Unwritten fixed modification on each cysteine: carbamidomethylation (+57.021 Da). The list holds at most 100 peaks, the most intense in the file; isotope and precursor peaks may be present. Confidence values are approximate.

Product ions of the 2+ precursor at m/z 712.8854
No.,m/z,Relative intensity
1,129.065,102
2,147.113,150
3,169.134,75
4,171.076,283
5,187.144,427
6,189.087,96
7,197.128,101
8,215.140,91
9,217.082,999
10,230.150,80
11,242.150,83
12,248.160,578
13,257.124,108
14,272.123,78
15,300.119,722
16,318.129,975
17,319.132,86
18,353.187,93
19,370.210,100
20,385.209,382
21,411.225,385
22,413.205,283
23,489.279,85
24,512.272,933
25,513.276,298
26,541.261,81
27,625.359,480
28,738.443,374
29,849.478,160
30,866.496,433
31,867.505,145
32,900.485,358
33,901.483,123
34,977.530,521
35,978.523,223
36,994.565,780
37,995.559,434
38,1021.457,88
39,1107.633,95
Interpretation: TDTIQQLITYTK
Est. probability: 0.99
Modified residues: none; Formula: C63H105N15O22; Error: +0.3 ppm; Intensity explained: 80%
Assigned peaks: 147.113 -> y1; 187.144 -> int(TI-28); 189.087 -> a2; 197.128 -> int(TI-18); 215.140 -> int(TI); 217.082 -> b2; 230.150 -> y2-18; 242.150 -> int(IQ); 248.160 -> y2; 257.124 -> int(QQ); 300.119 -> b3-18; 318.129 -> b3; 319.132 -> b3 13C; 370.210 -> int(IQQ); 411.225 -> y3; 413.205 -> b4-18; 512.272 -> y4; 513.276 -> y4 13C; 541.261 -> b5-18; 625.359 -> y5; 738.443 -> y6; 849.478 -> y7-17; 866.496 -> y7; 867.505 -> y7 13C; 977.530 -> y8-17; 994.565 -> y8; 1107.633 -> y9

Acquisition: Experimental condition: organism: Medusavirus; material: purified virus particles; extract: whole virion proteins, tryptic digest; genome: AP018495. Digested with trypsin. Spectra were acquired on Q Exactive Plus.